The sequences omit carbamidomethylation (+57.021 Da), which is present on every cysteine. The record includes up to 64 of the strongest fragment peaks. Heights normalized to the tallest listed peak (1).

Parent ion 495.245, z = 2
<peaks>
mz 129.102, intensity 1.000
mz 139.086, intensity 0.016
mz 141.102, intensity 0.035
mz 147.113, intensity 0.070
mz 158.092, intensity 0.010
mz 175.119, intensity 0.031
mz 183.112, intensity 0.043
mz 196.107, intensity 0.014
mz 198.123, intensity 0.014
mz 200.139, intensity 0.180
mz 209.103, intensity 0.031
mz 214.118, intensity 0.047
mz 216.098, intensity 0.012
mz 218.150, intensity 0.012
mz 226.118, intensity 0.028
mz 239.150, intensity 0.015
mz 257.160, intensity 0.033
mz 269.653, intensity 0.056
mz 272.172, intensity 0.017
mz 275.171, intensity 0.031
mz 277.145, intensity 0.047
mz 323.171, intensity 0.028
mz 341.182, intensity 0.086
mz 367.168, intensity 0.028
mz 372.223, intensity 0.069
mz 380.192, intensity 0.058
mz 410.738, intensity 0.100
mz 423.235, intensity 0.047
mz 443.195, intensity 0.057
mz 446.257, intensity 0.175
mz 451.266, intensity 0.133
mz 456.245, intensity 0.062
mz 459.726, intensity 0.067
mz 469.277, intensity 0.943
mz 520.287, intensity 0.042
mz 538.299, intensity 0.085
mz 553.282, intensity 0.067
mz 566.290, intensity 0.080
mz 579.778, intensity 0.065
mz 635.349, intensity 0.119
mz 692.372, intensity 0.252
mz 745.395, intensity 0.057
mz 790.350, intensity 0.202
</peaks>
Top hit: AKGPS[Phospho]PPGAK - near certain
PTMs: phosphorylation on S5 | Explained intensity: 81% | Backbone bonds with an ion: 8 of 9 | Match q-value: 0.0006 | Protein match: ATPase WRNIP1 (WRNIP1, Q96S55) | Precursor neutral mass: 988.475 Da | Order taken from the database: P4-S5
Annotated peaks:
- 147.11: y(1)
- 218.15: y(2)
- 275.17: y(3)
- 372.22: y(4)
- 469.28: y(5)
- 367.17: y(7)++
- 790.35: y(8)
- 459.73: y(9)++
- 200.14: b(2)
- 257.16: b(3)
- 129.10: y(1)-H2O
- 538.30: y(6)-H3PO4
- 269.65: y(6)-H3PO4++
- 635.35: y(7)-H3PO4
- 692.37: y(8)-H3PO4
- 410.74: y(9)-H3PO4++
- 183.11: b(2)-NH3
- 239.15: b(3)-H2O
- 423.24: b(5)-H3PO4
- 520.29: b(6)-H3PO4
- 745.40: b(9)-H3PO4
- 446.26: p-H3PO4++
- 226.12: int. PGA
- 323.17: int. PPGA

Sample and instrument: Organism(s): Homo sapiens. Sample conditions: material: cancer cell line. Digestion was done with trypsin. Instrument for these spectra: Q Exactive Plus.